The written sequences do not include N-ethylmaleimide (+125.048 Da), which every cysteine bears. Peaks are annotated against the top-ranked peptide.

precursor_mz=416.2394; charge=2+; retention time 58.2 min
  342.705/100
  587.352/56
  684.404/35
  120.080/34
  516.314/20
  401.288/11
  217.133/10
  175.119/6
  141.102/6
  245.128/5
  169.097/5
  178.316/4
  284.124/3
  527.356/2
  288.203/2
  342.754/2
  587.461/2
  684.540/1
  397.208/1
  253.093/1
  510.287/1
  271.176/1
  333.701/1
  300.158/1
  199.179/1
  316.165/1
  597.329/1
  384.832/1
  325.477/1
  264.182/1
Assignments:
y1 +R	175.119
y2 +L	288.203
y3 +L	401.288
y4 +D	516.314
y5 +A	587.352
y6 +P	684.404
y6 2+	342.705
b2 +FP	245.128
b3 +A	316.165
y2-NH3	271.176
y6-H2O 2+	333.701
a2	217.133
internal-PA-CO	141.102
internal-PA	169.097
internal-PAD	284.124
internal-ADL	300.158
internal-PADL	397.208
imm. F	120.080
ID: FPADLLR (near certain)
Modified residues: none
Chemical formula: C39H62N10O10
Calculated monoisotopic mass: 830.4650 Da
Precursor error: -1.0 ppm
Precursor neutral mass: 830.464 Da

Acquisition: Species listed for the study: Yarrowia lipolytica and Rhodotorula toruloides. The sample: strain: IFO0880; material: cells; method: label-free data-dependent acquisition, Orbitrap Fusion Lumos. Enzyme used for proteolysis: trypsin. Tandem mass spectra were obtained by HCD.